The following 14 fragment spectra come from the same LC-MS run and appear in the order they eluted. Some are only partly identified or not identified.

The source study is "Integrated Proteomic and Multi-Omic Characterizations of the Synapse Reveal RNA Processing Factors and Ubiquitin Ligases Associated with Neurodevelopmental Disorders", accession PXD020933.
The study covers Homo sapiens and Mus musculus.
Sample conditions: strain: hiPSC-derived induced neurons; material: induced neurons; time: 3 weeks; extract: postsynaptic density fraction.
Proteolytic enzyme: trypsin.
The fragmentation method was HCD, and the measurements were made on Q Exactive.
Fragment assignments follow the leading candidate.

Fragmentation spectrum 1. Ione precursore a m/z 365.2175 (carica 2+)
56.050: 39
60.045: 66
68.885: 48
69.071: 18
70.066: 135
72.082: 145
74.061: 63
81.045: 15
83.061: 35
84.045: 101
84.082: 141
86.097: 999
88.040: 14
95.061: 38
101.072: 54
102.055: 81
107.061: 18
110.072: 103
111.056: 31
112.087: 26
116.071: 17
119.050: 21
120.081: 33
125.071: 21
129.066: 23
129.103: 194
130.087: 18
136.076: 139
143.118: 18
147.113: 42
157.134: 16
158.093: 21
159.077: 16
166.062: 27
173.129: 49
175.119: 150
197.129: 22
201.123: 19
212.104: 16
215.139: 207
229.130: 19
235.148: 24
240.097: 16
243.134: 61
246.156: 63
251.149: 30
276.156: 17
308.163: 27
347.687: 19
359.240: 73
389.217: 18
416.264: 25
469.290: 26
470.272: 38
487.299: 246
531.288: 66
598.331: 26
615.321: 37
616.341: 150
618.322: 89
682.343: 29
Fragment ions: 175.12 [y1] | 246.16 [y2] | 487.30 [y5] | 616.34 [y6] | 243.13 [b2] | 158.09 [y1-NH3] | 229.13 [y2-NH3] | 470.27 [y5-NH3] | 598.33 [y6-H2O] | 215.14 [a2] | 101.07 [internal AG-CO] | 129.07 [internal AG] | 84.05 [E-H2O immonium] | 86.10 [L/I immonium] | 102.06 [E immonium] | 112.09 [R-NH3 immonium]
Suggested sequence: LELAGAR
Confidence in the match: low

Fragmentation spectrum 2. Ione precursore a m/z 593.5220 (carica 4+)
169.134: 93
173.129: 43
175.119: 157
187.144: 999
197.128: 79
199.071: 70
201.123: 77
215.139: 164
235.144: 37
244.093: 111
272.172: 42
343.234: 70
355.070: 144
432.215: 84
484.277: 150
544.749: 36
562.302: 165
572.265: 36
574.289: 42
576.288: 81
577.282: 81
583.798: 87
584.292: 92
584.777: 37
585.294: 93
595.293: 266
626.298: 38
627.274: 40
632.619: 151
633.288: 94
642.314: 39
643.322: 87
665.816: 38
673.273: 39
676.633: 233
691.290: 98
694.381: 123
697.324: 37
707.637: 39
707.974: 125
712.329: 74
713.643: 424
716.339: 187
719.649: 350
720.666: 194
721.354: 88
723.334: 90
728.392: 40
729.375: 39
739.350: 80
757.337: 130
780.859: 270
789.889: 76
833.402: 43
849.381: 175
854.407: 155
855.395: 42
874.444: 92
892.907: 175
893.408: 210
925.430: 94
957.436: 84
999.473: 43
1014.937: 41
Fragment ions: 175.12 [y1] | 272.17 [y2] | 544.75 [y8(2+)] | 665.82 [y10(2+)] | 716.34 [y11(2+)] | 780.86 [y12(2+)] | 849.38 [y13(2+)] | 892.91 [y14(2+)] | 957.44 [y15(2+)] | 676.63 [y16(3+)] | 719.65 [y17(3+)] | 757.34 [y18(3+)] | 215.14 [b2] | 197.13 [b2-H2O] | 633.29 [b11-H2O(2+)] | 187.14 [a2] | 244.09 [internal EN] | 893.41 [y14(2+)+i]
Suggested sequence: TLENQ[Deamidated]SHETLERENQEC[Carbamidomethyl]PR
Confidence in the match: very low
Close rivals: TLEN[Deamidated]QSHETLERENQEC[Carbamidomethyl]PR (very low); TLENQSHETLERENQEC[Carbamidomethyl]PR via the M+1 peak (very low)

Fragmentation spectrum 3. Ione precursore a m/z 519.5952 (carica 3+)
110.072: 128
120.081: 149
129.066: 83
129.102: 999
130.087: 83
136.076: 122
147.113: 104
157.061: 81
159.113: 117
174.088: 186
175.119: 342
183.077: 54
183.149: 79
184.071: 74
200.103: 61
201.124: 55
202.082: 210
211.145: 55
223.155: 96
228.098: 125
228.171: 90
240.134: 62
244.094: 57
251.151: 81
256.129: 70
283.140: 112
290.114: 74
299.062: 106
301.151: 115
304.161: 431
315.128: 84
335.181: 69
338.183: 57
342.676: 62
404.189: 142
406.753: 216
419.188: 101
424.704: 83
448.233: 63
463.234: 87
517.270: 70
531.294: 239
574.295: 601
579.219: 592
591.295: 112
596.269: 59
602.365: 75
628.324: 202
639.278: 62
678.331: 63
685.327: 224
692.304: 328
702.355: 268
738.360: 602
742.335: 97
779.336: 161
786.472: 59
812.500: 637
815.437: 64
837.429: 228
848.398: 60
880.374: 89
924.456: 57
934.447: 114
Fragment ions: 175.12 [y1] | 404.19 [y3] | 517.27 [y4] | 574.30 [y5] | 702.36 [y6] | 815.44 [y7] | 228.10 [b2] | 742.34 [b6] | 685.33 [y6-NH3] | 342.68 [y6-H2O(2+)] | 596.27 [b5-H2O] | 200.10 [a2]
Suggested sequence: [Delta:H(2)C(2)]-SNEKEQLQGLNDR
Confidence in the match: moderate

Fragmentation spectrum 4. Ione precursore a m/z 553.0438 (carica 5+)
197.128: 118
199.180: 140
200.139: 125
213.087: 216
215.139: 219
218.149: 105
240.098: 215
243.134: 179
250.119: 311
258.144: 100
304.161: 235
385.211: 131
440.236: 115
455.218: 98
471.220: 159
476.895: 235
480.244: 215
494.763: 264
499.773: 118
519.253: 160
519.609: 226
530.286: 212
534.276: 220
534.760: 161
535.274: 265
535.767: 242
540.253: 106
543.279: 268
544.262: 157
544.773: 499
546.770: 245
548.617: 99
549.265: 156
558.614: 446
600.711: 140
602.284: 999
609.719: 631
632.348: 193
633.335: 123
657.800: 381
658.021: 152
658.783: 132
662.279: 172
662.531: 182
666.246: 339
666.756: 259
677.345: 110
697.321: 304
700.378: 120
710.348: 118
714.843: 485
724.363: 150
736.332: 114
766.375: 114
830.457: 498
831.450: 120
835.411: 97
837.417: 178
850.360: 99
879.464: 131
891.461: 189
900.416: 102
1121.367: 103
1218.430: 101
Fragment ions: 304.16 [y2] | 480.24 [y7(2+)] | 544.77 [y8(2+)] | 602.28 [y9(2+)] | 714.84 [y11(2+)] | 476.90 [y11(3+)] | 850.36 [y21(3+)] | 455.22 [b4] | 535.77 [y8-H2O(2+)] | 657.80 [y10-NH3(2+)]
Suggested sequence: IPDEN[Deamidated]GHDHAEDPQDEQERIEER via the M+2 peak
Confidence in the match: moderate

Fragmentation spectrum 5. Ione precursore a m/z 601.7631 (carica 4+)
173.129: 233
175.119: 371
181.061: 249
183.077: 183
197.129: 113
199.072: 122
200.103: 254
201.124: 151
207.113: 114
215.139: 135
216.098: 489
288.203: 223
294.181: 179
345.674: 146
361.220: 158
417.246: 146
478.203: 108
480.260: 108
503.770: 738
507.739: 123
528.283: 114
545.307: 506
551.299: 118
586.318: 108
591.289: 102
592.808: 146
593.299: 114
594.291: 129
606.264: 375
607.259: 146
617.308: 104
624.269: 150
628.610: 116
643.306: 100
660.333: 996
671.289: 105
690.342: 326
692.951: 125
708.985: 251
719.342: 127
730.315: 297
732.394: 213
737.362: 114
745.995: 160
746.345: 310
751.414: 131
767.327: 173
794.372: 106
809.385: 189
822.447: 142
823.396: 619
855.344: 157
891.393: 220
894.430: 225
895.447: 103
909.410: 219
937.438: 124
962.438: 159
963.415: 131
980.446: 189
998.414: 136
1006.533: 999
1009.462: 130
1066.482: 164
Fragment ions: 294.18 [y2] | 480.26 [y3] | 809.39 [y6] | 937.44 [y7] | 730.32 [y17(3+)] | 216.10 [b2] | 591.29 [y4-H2O] | 199.07 [b2-NH3]
Suggested sequence: SQLESH[Carbamidomethyl]SDQNM[Oxidation]HQAEEWFK
Confidence in the match: very low
Close rivals: SQLESHSDQNM[Oxidation]H[Carbamidomethyl]QAEEWFK (very low)
Positional isomers that this scan does not fully resolve.

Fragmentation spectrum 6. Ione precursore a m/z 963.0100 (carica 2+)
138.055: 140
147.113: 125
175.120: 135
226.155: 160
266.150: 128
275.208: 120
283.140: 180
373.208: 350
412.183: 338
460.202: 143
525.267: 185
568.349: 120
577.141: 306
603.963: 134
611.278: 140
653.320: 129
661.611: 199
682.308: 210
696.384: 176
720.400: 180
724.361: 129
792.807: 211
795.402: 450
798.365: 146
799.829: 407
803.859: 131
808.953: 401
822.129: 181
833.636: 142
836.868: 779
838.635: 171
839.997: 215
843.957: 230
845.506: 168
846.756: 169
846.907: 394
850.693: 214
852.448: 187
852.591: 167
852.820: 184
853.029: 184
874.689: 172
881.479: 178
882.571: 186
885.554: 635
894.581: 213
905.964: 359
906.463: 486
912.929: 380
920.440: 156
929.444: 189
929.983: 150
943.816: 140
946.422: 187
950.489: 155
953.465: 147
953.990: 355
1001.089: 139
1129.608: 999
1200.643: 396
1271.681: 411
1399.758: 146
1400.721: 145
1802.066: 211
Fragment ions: 147.11 [y1] | 275.21 [y2] | 1129.61 [y11] | 1200.64 [y12] | 1271.68 [y13] | 905.96 [y19(2+)] | 525.27 [b5] | 653.32 [b7] | 724.36 [b8] | 795.40 [b9] | 953.99 [prec-NH3(2+)] | 283.14 [internal PGQ] | 412.18 [internal PGQE] | 906.46 [y19(2+)+i]
Suggested sequence: LPGQEGAAAPGEAGAVC[Carbamidomethyl]LKK via the M+1 peak
Confidence in the match: high
Modified residues: carbamidomethylation on C17; Molecular formula: C82H138N24O27S; Bonds covered: 7 of 19; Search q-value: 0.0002

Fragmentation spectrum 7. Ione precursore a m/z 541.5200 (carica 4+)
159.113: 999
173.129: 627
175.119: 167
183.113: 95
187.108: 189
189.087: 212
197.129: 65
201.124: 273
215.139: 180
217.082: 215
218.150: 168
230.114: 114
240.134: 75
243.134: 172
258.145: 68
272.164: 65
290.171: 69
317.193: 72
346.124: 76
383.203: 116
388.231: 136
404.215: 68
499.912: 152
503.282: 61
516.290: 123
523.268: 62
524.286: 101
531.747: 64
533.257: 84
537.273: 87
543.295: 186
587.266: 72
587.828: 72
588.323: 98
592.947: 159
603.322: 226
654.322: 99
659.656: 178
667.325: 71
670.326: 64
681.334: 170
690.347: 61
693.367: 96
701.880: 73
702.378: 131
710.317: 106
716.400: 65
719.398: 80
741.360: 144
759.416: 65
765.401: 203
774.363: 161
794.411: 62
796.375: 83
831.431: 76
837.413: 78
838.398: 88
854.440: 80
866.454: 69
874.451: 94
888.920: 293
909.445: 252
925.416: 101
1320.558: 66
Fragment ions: 290.17 [y2] | 667.33 [y5] | 796.38 [y6] | 925.42 [y7] | 531.75 [y8(2+)] | 1320.56 [y10] | 710.32 [y11(2+)] | 774.36 [y12(2+)] | 838.40 [y13(2+)] | 888.92 [y14(2+)] | 592.95 [y14(3+)] | 659.66 [y16(3+)] | 187.11 [b2] | 533.26 [b14(3+)] | 272.16 [y2-H2O] | 587.27 [y9-H2O(2+)] | 159.11 [a2]
Suggested sequence: SVTVTQKVEEHEETFEE[Methyl]K
Confidence in the match: moderate
Close rivals: SVTVTQKVEEHEETFE[Methyl]EK (very low)
Positional isomers that this scan does not fully resolve.

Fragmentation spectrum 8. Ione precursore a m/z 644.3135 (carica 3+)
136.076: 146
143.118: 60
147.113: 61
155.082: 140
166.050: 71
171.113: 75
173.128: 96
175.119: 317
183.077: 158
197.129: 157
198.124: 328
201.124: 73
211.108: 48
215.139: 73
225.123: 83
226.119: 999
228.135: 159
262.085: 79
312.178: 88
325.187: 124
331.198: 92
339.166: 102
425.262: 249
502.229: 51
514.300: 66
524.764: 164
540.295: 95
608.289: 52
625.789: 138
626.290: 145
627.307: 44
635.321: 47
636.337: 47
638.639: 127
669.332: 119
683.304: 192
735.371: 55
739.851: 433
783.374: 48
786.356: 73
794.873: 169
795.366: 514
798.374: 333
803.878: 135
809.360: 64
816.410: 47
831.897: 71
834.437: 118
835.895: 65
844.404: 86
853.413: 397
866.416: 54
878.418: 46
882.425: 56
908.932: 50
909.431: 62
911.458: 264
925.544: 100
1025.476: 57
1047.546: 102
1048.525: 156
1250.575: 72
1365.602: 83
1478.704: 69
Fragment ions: 175.12 [y1] | 312.18 [y2] | 425.26 [y3] | 540.30 [y4] | 669.33 [y5] | 798.37 [y6] | 911.46 [y7] | 1048.53 [y8] | 524.76 [y8(2+)] | 1250.58 [y10] | 625.79 [y10(2+)] | 1365.60 [y11] | 683.30 [y11(2+)] | 739.85 [y12(2+)] | 803.88 [y13(2+)] | 853.41 [y14(2+)] | 226.12 [b2] | 325.19 [b3] | 794.87 [y13-H2O(2+)] | 795.37 [y13-NH3(2+)] | 844.40 [y14-H2O(2+)] | 908.93 [y15-NH3(2+)] | 502.23 [b9-NH3(2+)] | 198.12 [a2] | 638.64 [prec-NH3(3+)] | 228.14 [internal QV] | 626.29 [y10(2+)+i] | 909.43 [y15-NH3(2+)+i]
Suggested sequence: [Delta:H(2)C(2)]-AQVQLDSDHLEEDIHR
Confidence in the match: moderate

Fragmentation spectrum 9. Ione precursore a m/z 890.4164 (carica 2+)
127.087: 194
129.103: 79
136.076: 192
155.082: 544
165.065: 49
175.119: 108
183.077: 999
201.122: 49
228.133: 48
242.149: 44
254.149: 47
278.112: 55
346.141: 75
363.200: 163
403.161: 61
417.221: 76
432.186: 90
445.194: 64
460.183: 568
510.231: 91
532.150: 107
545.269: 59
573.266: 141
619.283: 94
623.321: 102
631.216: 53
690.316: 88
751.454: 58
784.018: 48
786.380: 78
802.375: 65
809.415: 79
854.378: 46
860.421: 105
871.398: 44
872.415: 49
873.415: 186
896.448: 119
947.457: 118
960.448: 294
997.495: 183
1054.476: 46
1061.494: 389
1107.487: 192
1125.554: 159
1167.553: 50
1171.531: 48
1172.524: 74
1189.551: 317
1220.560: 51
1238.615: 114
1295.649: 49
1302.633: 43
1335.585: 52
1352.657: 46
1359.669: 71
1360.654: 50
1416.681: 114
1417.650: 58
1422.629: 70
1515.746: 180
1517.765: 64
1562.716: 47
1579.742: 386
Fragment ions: 175.12 [y1] | 363.20 [y3] | 510.23 [y4] | 623.32 [y5] | 786.38 [y6] | 873.42 [y7] | 960.45 [y8] | 1061.49 [y9] | 1189.55 [y10] | 1302.63 [y11] | 1359.67 [y12] | 1416.68 [y13] | 1579.74 [y14] | 1417.65 [b13] | 809.42 [y7-CH4SO] | 896.45 [y8-CH4SO] | 997.50 [y9-CH4SO] | 1125.55 [y10-CH4SO] | 1171.53 [y10-H2O] | 1172.52 [y10-NH3] | 1515.75 [y14-CH4SO] | 1562.72 [y14-NH3] | 183.08 [b2-H2O] | 346.14 [b3-H2O] | 403.16 [b4-H2O] | 460.18 [b5-H2O] | 573.27 [b6-H2O] | 802.38 [b8-H2O] | 228.13 [internal GGL] | 242.15 [internal LQ] | 278.11 [internal YGG] | 136.08 [Y immonium]
Suggested sequence: [Acetyl]-SAYGGLQTSSYLM[Oxidation]STR
Confidence in the match: low

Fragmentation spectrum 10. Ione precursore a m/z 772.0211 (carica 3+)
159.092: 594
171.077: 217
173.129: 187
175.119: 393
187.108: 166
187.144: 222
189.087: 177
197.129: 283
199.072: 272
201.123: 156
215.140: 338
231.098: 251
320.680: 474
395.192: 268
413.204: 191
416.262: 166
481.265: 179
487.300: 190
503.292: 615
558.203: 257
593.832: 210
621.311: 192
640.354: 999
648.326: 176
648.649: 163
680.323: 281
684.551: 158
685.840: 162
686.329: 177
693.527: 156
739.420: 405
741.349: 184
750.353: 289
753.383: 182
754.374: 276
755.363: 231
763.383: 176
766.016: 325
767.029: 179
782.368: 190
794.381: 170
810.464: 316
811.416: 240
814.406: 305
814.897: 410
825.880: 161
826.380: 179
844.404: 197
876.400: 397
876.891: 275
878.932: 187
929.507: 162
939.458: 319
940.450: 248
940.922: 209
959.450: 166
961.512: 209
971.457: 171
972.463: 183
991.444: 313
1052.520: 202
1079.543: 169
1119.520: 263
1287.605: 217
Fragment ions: 175.12 [y1] | 416.26 [y4] | 503.29 [y5] | 640.35 [y6] | 320.68 [y6(2+)] | 739.42 [y7] | 810.46 [y8] | 621.31 [y13(2+)] | 685.84 [y14(2+)] | 750.35 [y15(2+)] | 814.41 [y16(2+)] | 878.93 [y17(2+)] | 558.20 [b4] | 741.35 [y15-H2O(2+)] | 766.02 [prec-H2O(3+)] | 159.09 [W immonium]
Suggested sequence: C[Pyro-carbamidomethyl]VEWEKEEGGSTEAVHSGLAR
Confidence in the match: moderate

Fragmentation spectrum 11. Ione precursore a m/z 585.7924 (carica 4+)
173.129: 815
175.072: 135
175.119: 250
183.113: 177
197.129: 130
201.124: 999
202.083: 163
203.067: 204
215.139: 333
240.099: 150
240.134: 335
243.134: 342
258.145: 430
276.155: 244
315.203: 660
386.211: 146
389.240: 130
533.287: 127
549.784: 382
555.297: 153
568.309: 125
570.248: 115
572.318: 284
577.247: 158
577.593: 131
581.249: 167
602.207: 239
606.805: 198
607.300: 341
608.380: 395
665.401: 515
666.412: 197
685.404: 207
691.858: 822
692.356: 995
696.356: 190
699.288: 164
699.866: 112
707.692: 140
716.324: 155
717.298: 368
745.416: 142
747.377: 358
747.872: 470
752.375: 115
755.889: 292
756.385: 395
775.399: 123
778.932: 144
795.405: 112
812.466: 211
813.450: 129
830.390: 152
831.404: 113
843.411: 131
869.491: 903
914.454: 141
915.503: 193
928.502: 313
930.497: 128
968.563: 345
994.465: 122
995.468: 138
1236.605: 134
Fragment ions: 276.16 [y2] | 389.24 [y3] | 549.78 [y9(2+)] | 606.81 [y10(2+)] | 691.86 [y12(2+)] | 755.89 [y13(2+)] | 202.08 [b2] | 830.39 [b7] | 258.15 [y2-H2O] | 747.38 [y13-NH3(2+)] | 570.25 [b5-H2O] | 692.36 [y12(2+)+i] | 756.39 [y13(2+)+i]
Suggested sequence: SNEKEQ[Deamidated]LQGLNDRFAGYIEK
Confidence in the match: low
Close rivals: SN[Deamidated]EKEQLQGLNDRFAGYIEK (very low)
Positional isomers that this scan does not fully resolve.

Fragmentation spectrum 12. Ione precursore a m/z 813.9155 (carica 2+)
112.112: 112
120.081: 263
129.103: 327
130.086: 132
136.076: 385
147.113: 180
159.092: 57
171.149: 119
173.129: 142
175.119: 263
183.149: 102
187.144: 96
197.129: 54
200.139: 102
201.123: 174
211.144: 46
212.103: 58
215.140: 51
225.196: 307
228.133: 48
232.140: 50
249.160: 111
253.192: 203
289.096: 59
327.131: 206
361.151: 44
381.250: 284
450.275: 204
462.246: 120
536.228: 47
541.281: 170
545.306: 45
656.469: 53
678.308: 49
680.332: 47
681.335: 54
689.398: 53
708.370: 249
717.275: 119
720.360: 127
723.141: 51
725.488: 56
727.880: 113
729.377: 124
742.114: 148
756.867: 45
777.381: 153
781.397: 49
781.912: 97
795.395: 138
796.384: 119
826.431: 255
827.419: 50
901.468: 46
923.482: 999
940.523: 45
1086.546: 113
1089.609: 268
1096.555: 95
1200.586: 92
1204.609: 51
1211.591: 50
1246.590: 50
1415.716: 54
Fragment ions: 147.11 [y1] | 729.38 [y7] | 826.43 [y8] | 923.48 [y9] | 462.25 [y9(2+)] | 1086.55 [y10] | 1246.59 [y11] | 253.19 [b2] | 381.25 [b3] | 541.28 [b4] | 129.10 [y1-H2O] | 130.09 [y1-NH3] | 112.11 [a1] | 225.20 [a2] | 289.10 [internal QC[Carbamidomethyl]] | 136.08 [Y immonium]
Suggested sequence: [Delta:H(2)C(2)]-LLQC[Carbamidomethyl]YPPPEDAAVK
Confidence in the match: high
Modified residues: an acetaldehyde adduct on the N-terminus and carbamidomethylation on C4; Bonds covered: 7 of 13; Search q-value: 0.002

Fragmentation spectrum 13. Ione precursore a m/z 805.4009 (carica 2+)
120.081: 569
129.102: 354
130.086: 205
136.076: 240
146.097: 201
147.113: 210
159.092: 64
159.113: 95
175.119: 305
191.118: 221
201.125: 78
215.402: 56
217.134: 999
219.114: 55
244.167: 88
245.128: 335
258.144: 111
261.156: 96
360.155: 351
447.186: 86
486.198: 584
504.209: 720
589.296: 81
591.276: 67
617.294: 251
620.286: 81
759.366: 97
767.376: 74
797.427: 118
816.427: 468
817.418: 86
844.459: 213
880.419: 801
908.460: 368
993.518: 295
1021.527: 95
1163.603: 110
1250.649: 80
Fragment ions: 147.11 [y1] | 261.16 [y2] | 880.42 [y7] | 1163.60 [y10] | 1250.65 [y11] | 245.13 [b2] | 360.16 [b3] | 447.19 [b4] | 504.21 [b5] | 617.29 [b6] | 129.10 [y1-H2O] | 130.09 [y1-NH3] | 816.43 [y7-CH4SO] | 486.20 [b5-H2O] | 217.13 [a2] | 589.30 [a6] | 258.14 [internal SGI] | 120.08 [F immonium]
Suggested sequence: [Delta:H(2)C(2)]-AFDSGIIPM[Oxidation]EFVNK
Confidence in the match: high
Modified residues: an acetaldehyde adduct on the N-terminus and oxidation on M9; Bonds covered: 8 of 13; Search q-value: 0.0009

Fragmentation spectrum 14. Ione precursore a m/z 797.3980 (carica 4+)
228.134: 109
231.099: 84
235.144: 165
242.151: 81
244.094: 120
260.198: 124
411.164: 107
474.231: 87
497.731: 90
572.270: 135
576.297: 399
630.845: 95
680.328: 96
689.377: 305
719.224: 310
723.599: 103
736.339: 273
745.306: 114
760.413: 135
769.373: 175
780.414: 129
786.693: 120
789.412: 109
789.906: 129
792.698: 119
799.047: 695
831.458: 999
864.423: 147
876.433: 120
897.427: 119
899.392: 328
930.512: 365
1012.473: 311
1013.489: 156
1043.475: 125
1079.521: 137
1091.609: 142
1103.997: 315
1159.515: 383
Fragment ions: 260.20 [y2] | 576.30 [y5] | 689.38 [y6] | 760.41 [y7] | 831.46 [y8] | 930.51 [y9] | 899.39 [b9] | 1012.47 [b10] | 1159.52 [b11] | 497.73 [b10-H2O(2+)] | 228.13 [internal NL] | 242.15 [internal VAA] | 244.09 [internal EN]
Suggested sequence: RSYSSSSGSLM[Oxidation]PSLENLDLSQVAAISNDLK via the M+1 peak
Confidence in the match: high
Close rivals: RSYSSSSGSLM[Oxidation]PSLEN[Deamidated]LDLSQVAAISNDLK (very low)
The 1 Da shift has two readings: isotope or deamidation.
Modified residues: oxidation on M11; Molecular formula: C133H221N37O51S; Bonds covered: 9 of 29; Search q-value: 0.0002